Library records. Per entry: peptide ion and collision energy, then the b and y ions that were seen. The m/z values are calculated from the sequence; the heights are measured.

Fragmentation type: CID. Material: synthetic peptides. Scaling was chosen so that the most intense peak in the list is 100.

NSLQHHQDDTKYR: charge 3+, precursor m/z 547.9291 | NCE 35
[175.119, 2] (y1)
[202.082, 7] (b2)
[284.166, 30] (y4(2+))
[315.166, 14] (b3)
[338.182, 12] (y2)
[341.680, 16] (y5(2+))
[359.175, 4] (b6(2+))
[399.193, 4] (y6(2+))
[423.204, 9] (b7(2+))
[443.225, 4] (b4)
[463.222, 21] (y7(2+))
[466.277, 7] (y3)
[480.718, 52] (b8(2+))
[531.752, 45] (y8(2+))
[538.231, 27] (b9(2+))
[567.325, 29] (y4)
[580.284, 7] (b5)
[600.281, 45] (y9(2+))
[652.803, 4] (b11(2+))
[664.311, 21] (y10(2+))
[682.352, 16] (y5)
[717.343, 11] (b6)
[720.853, 100] (y11(2+))
[734.334, 4] (b12(2+))
[764.369, 23] (y12(2+))
[797.379, 12] (y6)
[925.437, 5] (y7)
[960.428, 4] (b8)
[1062.496, 5] (y8)
[1075.455, 4] (b9)

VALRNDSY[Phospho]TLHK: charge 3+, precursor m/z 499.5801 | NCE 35
[147.113, 1] (y1)
[171.113, 7] (b2)
[220.653, 1] (b4(2+))
[249.655, 2] (y4(2+))
[284.172, 5] (y2)
[335.188, 3] (b6(2+))
[371.170, 4] (y5(2+))
[378.704, 18] (b7(2+))
[397.256, 3] (y3)
[414.686, 23] (y6(2+))
[440.298, 3] (b4)
[472.200, 6] (y7(2+))
[529.221, 2] (y8(2+))
[550.742, 3] (b9(2+))
[554.341, 2] (b5)
[607.284, 12] (b10(2+))
[663.814, 100] (y10(2+))
[669.368, 12] (b6)
[675.814, 15] (b11(2+))
[699.332, 87] (y11(2+))
[741.333, 9] (y5)
[756.400, 7] (b7)
[828.365, 3] (y6)
[1213.536, 1] (y9)

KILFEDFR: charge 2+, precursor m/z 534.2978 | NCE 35
[175.119, 3] (y1)
[242.186, 4] (b2)
[322.187, 100] (y2)
[355.270, 3] (b3)
[437.214, 5] (y3)
[447.242, 1] (b7(2+))
[470.250, 2] (y7(2+))
[502.339, 6] (b4)
[566.257, 7] (y4)
[631.381, 3] (b5)
[713.325, 22] (y5)
[746.408, 84] (b6)
[826.409, 59] (y6)
[893.477, 2] (b7)
[939.493, 39] (y7)

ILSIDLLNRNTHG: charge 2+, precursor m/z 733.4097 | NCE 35
[213.098, 6] (y2)
[227.175, 6] (b2)
[314.207, 12] (b3)
[427.292, 3] (b4)
[428.189, 6] (y4)
[462.754, 6] (y8(2+))
[519.819, 1] (b9(2+))
[520.268, 5] (y9(2+))
[542.318, 16] (b5)
[576.840, 23] (b10(2+))
[584.290, 17] (y5)
[620.326, 100] (y11(2+))
[627.364, 9] (b11(2+))
[655.403, 8] (b6)
[676.868, 20] (y12(2+))
[695.894, 62] (b12(2+))
[698.333, 45] (y6)
[768.487, 3] (b7)
[811.417, 40] (y7)
[882.529, 3] (b8)
[924.501, 60] (y8)
[1038.631, 11] (b9)
[1039.528, 45] (y9)
[1152.674, 21] (b10)
[1239.644, 25] (y11)
[1253.721, 54] (b11)

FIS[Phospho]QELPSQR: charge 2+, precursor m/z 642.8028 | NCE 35
[261.160, 5] (b2)
[390.210, 3] (y3)
[428.158, 3] (b3)
[487.262, 100] (y4)
[512.727, 2] (y8(2+))
[556.217, 2] (b4)
[569.269, 2] (y9(2+))
[600.346, 23] (y5)
[685.259, 12] (b5)
[729.389, 8] (y6)
[798.343, 15] (b6)
[857.448, 4] (y7)
[1024.446, 11] (y8)
[1110.487, 1] (b9)

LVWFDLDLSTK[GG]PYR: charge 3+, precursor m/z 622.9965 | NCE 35
[213.160, 11] (b2)
[339.190, 1] (y4(2+))
[389.714, 2] (y5(2+))
[399.239, 3] (b3)
[433.230, 3] (y6(2+))
[435.235, 12] (y3)
[489.772, 3] (y7(2+))
[546.307, 10] (b4)
[547.285, 5] (y8(2+))
[603.828, 9] (y9(2+))
[661.334, 9] (b5)
[677.373, 4] (y4)
[716.877, 1] (b11(2+))
[734.875, 16] (y11(2+))
[778.421, 2] (y5)
[827.915, 100] (y12(2+))
[865.453, 3] (y6)
[877.449, 6] (y13(2+))
[889.445, 2] (b7)
[978.537, 2] (y7)
[1002.529, 1] (b8)

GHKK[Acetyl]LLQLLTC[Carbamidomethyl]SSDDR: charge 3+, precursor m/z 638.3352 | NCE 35
[195.088, 3] (b2)
[290.146, 28] (y2)
[303.690, 1] (b5(2+))
[323.183, 2] (b3)
[360.232, 4] (b6(2+))
[370.137, 2] (y6(2+))
[405.173, 4] (y3)
[420.661, 8] (y7(2+))
[424.261, 8] (b7(2+))
[477.203, 4] (y8(2+))
[480.803, 31] (b8(2+))
[492.205, 11] (y4)
[493.288, 6] (b4)
[533.745, 2] (y9(2+))
[537.345, 100] (b9(2+))
[579.237, 36] (y5)
[587.869, 38] (b10(2+))
[597.775, 6] (y10(2+))
[606.372, 16] (b5)
[654.317, 3] (y11(2+))
[667.884, 12] (b11(2+))
[710.859, 2] (y12(2+))
[711.400, 10] (b12(2+))
[719.456, 10] (b6)
[739.268, 38] (y6)
[754.916, 7] (b13(2+))
[795.911, 2] (y13(2+))
[812.430, 23] (b14(2+))
[840.315, 95] (y7)
[847.515, 8] (b7)
[859.959, 12] (y14(2+))
[869.943, 13] (b15(2+))
[928.488, 2] (y15(2+))
[953.399, 21] (y8)
[960.599, 5] (b8)
[1066.483, 7] (y9)
[1073.683, 7] (b9)
[1194.542, 1] (y10)

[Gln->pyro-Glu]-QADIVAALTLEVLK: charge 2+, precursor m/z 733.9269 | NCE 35
[260.197, 15] (y2)
[298.103, 3] (b3)
[359.265, 21] (y3)
[408.265, 2] (y7(2+))
[411.187, 36] (b4)
[479.303, 3] (y9(2+))
[488.308, 78] (y4)
[510.256, 73] (b5)
[528.837, 9] (y10(2+))
[581.293, 64] (b6)
[585.379, 5] (y11(2+))
[601.392, 35] (y5)
[652.330, 71] (b7)
[678.411, 19] (y13(2+))
[702.440, 89] (y6)
[765.414, 33] (b8)
[815.524, 61] (y7)
[866.462, 31] (b9)
[886.561, 57] (y8)
[957.598, 100] (y9)
[979.546, 15] (b10)
[1056.666, 27] (y10)
[1108.589, 14] (b11)
[1169.750, 3] (y11)
[1207.657, 32] (b12)
[1320.741, 26] (b13)
[1355.814, 2] (y13)

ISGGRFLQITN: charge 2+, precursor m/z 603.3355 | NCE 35
[201.123, 5] (b2)
[234.108, 28] (y2)
[315.166, 3] (b4)
[347.193, 17] (y3)
[430.243, 17] (b8(2+))
[471.267, 24] (b5)
[474.767, 2] (y8(2+))
[475.251, 21] (y4)
[486.785, 45] (b9(2+))
[503.277, 10] (y9(2+))
[537.309, 100] (b10(2+))
[546.793, 15] (y10(2+))
[588.335, 29] (y5)
[618.336, 7] (b6)
[731.420, 36] (b7)
[735.404, 6] (y6)
[859.478, 61] (b8)
[891.505, 17] (y7)
[948.526, 2] (y8)
[972.562, 86] (b9)
[1005.548, 7] (y9)
[1073.610, 17] (b10)
[1092.580, 3] (y10)

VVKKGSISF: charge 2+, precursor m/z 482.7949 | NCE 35
[166.086, 11] (y1)
[199.144, 20] (b2)
[228.171, 1] (b4(2+))
[253.118, 32] (y2)
[327.239, 2] (b3)
[356.739, 2] (b7(2+))
[366.202, 1] (y3)
[383.727, 45] (y7(2+))
[400.255, 18] (b8(2+))
[433.261, 44] (y8(2+))
[453.234, 2] (y4)
[455.334, 14] (b4)
[510.256, 2] (y5)
[512.355, 2] (b5)
[599.388, 4] (b6)
[638.351, 21] (y6)
[712.472, 33] (b7)
[766.446, 100] (y7)
[799.504, 8] (b8)
[865.514, 4] (y8)

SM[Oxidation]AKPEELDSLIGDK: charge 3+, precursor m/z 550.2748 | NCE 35
[217.607, 2] (b4(2+))
[235.075, 9] (b2)
[262.140, 2] (y2)
[273.168, 1] (y5(2+))
[306.112, 4] (b3)
[319.161, 16] (y3)
[374.198, 3] (y7(2+))
[395.176, 13] (b7(2+))
[430.740, 9] (y8(2+))
[432.245, 27] (y4)
[434.207, 4] (b4)
[451.718, 23] (b8(2+))
[495.261, 2] (y9(2+))
[509.232, 28] (b9(2+))
[545.329, 7] (y5)
[608.309, 6] (y11(2+))
[609.290, 11] (b11(2+))
[632.361, 31] (y6)
[660.302, 4] (b6)
[665.832, 5] (b12(2+))
[672.356, 12] (y12(2+))
[707.875, 100] (y13(2+))
[747.388, 54] (y7)
[751.856, 2] (b14(2+))
[781.393, 3] (y14(2+))
[789.345, 27] (b7)
[860.472, 9] (y8)
[902.429, 5] (b8)
[989.515, 2] (y9)
[1017.456, 2] (b9)
[1104.488, 1] (b10)
[1215.610, 3] (y11)
[1217.572, 2] (b11)

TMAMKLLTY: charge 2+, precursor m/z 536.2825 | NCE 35
[182.081, 12] (y1)
[233.095, 25] (b2)
[283.129, 17] (y2)
[304.133, 9] (b3)
[396.213, 2] (y3)
[420.238, 1] (y7(2+))
[435.173, 5] (b4)
[445.746, 15] (b8(2+))
[485.759, 2] (y8(2+))
[509.297, 2] (y4)
[563.268, 2] (b5)
[637.392, 10] (y5)
[676.352, 3] (b6)
[768.432, 17] (y6)
[789.436, 21] (b7)
[839.470, 100] (y7)
[890.484, 22] (b8)

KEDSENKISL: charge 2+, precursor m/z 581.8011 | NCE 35
[219.134, 47] (y2)
[258.145, 5] (b2)
[332.218, 8] (y3)
[373.172, 25] (b3)
[416.196, 5] (b7(2+))
[460.204, 22] (b4)
[472.738, 100] (b8(2+))
[516.254, 73] (b9(2+))
[574.356, 23] (y5)
[589.246, 11] (b5)
[703.289, 19] (b6)
[790.430, 38] (y7)
[831.384, 80] (b7)
[905.457, 36] (y8)
[944.468, 53] (b8)
[1031.500, 3] (b9)
[1034.500, 45] (y9)

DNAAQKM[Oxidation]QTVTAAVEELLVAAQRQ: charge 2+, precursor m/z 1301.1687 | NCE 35
[431.236, 7] (y3)
[502.273, 21] (y4)
[573.310, 64] (y5)
[628.305, 4] (b6)
[672.379, 29] (y6)
[673.822, 7] (b13(2+))
[775.340, 7] (b7)
[785.463, 32] (y7)
[898.547, 29] (y8)
[903.399, 4] (b8)
[1004.447, 7] (b9)
[1027.589, 32] (y9)
[1051.567, 21] (y19(2+))
[1103.515, 11] (b10)
[1115.597, 7] (y20(2+))
[1151.115, 14] (y21(2+))
[1156.632, 54] (y10)
[1186.634, 18] (y22(2+))
[1204.563, 7] (b11)
[1228.134, 11] (b23(2+))
[1243.655, 100] (y23(2+))
[1255.700, 36] (y11)
[1275.600, 11] (b12)
[1326.738, 57] (y12)
[1346.637, 7] (b13)
[1397.775, 36] (y13)
[1445.705, 7] (b14)
[1498.822, 75] (y14)
[1574.748, 7] (b15)
[1597.891, 25] (y15)
[1698.938, 21] (y16)
[1703.791, 4] (b16)
[1816.875, 4] (b17)
[1826.997, 18] (y17)
[1929.959, 7] (b18)
[1974.032, 14] (y18)